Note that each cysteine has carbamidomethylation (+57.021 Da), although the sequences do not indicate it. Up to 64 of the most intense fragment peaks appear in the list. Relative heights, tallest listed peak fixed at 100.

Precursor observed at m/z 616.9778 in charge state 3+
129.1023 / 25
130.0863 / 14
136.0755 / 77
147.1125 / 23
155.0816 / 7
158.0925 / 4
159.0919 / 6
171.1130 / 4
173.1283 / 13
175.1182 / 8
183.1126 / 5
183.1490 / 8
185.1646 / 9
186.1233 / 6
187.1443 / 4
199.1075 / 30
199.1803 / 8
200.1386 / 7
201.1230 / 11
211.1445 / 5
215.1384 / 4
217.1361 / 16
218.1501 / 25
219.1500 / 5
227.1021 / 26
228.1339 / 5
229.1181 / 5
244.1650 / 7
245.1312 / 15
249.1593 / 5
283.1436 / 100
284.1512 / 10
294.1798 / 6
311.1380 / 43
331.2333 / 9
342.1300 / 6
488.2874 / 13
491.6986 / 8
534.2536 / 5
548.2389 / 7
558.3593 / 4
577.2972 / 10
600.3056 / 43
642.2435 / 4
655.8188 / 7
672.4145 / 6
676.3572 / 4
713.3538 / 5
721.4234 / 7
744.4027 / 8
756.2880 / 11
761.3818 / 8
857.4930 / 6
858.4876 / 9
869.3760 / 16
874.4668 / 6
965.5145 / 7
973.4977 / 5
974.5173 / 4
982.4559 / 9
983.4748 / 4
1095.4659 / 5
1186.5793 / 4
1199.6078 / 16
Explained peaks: 147.1125 is y1 +K, 218.1501 is y2 +A, 331.2333 is y3 +I, 558.3593 is y5 +NI, 721.4234 is y6 +Y, 858.4876 is y7 +H, 973.4977 is y8 +D, 1199.6078 is y10 +PE, 600.3056 is y10^2, 713.3538 is y12^2 +PE, 311.1380 is b2 +FY, 129.1023 is y1-H2O, 130.0863 is y1-NH3, 200.1386 is y2-H2O, 201.1230 is y2-NH3, 655.8188 is y11-H2O^2, 761.3818 is y13-NH3^2, 283.1436 is a2, 183.1490 is internal-LP-CO, 199.1075 is internal-PE-CO, 211.1445 is internal-LP, 227.1021 is internal-PE, 228.1339 is internal-NI, 342.1300 is internal-PED, 136.0755 is imm(Y)
Interpretation: FYLPEPEDHYNIIAK
Chance of being right: 99%
Formula: C88H125N19O25
Monoisotopic mass: 1847.9094 Da
Error: +1.2 ppm
Intensity explained: 64%
Backbone bonds with an ion: 10 of 14
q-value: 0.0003

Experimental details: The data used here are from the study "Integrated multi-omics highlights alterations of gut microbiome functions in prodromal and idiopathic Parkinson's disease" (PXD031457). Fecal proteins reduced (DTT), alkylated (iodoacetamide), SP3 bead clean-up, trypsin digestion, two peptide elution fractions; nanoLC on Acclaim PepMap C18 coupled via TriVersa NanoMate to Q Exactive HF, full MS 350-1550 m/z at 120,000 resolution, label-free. Conditions of this sample: organism: human gut metagenome; material: feces. Digestion enzyme: trypsin. The instrument was Q Exactive HF.